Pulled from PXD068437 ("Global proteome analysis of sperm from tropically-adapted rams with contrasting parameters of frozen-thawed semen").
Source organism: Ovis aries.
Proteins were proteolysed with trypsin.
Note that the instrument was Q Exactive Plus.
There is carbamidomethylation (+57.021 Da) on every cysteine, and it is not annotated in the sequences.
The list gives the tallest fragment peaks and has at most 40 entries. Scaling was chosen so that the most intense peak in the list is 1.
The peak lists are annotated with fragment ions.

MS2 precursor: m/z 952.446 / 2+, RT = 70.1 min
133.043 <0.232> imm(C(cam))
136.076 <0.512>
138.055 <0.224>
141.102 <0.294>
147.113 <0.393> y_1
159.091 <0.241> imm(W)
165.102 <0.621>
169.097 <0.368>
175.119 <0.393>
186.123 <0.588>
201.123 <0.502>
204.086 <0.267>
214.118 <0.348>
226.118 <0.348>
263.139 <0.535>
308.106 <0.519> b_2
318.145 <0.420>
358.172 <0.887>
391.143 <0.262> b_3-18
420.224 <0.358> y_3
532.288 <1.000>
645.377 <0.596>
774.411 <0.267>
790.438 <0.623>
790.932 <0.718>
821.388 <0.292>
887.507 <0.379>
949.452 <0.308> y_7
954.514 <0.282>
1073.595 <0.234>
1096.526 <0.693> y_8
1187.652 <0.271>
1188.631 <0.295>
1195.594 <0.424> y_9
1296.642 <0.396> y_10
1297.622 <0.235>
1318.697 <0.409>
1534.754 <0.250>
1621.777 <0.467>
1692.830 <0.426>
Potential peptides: {"FCTAQTVFQQCLSWK": "99%"}
Formula: C85H126N22O24S2
Matched intensity: 23%
Cleavages seen: 7 of 14